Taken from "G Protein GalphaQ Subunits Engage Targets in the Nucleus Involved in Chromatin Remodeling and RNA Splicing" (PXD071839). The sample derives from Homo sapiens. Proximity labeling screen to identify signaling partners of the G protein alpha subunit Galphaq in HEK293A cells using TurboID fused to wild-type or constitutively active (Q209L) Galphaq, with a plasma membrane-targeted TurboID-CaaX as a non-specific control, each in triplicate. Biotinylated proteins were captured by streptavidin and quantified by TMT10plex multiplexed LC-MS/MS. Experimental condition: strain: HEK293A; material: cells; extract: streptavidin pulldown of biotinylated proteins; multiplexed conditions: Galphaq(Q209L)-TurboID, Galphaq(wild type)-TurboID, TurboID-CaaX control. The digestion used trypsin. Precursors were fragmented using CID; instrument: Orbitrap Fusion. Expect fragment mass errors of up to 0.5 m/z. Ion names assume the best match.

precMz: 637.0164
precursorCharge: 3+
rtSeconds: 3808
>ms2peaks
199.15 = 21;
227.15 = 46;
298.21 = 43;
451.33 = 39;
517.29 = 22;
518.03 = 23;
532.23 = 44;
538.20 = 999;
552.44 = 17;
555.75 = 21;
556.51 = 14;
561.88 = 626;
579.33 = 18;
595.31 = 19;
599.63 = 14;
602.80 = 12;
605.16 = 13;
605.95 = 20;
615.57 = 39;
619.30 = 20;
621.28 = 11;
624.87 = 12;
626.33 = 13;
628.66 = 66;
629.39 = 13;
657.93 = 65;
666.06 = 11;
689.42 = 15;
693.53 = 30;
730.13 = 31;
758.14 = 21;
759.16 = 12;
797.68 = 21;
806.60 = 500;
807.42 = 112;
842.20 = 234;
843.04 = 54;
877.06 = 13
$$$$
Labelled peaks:
ion	m/z
y1 +K(tmtpro)	451.33
y6++	517.29
y9++ +GSH	657.93
y10++ +A	693.53
y11++ +E	758.14
y12++ +P	806.60
y12+++	538.20
y13++ +A	842.20
y13+++	561.88
b2 +LL	227.15
b3 +A	298.21
b12++	615.57
b14++ +TQ	730.13
a2	199.15
Hits:
  LLAPEAGSHPQQTQK(tmtpro) (very strong)
Monoisotopic mass: 1908.0390 Da
Precursor error: -6.1 ppm
Backbone bonds with an ion: 8 of 14
From protein: Torsin-1A-interacting protein 2 (TOR1AIP2, Q8NFQ8)
Protein positions: 181-195
Precursor neutral mass: 1908.027 Da